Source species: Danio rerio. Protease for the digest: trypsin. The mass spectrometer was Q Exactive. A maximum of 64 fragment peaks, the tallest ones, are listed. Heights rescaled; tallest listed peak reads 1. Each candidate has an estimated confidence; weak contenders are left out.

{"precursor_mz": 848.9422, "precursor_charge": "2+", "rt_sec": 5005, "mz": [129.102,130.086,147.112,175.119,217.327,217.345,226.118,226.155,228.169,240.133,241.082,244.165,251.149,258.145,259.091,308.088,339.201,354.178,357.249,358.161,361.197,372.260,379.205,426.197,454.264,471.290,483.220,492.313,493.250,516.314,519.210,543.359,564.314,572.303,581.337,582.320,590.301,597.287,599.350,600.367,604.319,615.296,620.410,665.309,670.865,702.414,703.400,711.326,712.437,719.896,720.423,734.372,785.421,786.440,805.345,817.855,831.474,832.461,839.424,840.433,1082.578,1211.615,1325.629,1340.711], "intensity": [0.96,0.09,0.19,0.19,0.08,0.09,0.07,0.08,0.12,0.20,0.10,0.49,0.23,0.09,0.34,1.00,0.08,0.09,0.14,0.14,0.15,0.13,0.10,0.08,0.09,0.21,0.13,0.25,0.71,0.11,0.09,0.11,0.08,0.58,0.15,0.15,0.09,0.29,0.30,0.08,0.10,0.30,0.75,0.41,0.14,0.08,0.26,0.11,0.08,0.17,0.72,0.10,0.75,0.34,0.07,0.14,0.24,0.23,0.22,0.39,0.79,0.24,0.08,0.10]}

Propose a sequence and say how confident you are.
EEVKEPQQEVEKPK
Probability: 0.99
Competing matches: nothing close

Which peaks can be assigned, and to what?
147.112  y_1
244.165  y_2
372.260  y_3
600.367  y_5
1082.578  y_9
1211.615  y_10
719.896  y_12++
259.091  b_2
358.161  b_3
615.296  b_5
1325.629  b_11
129.102  y_1-H2O
130.086  y_1-NH3
226.155  y_2-H2O
241.082  b_2-H2O
597.287  b_5-H2O
840.433  p-NH3++
354.178  PQQ internal
454.264  VKEP internal
483.220  EPQQ internal
711.326  PQQEVE internal

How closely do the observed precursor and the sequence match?
A theoretical m/z of 848.9412 puts the error at +1.1 ppm.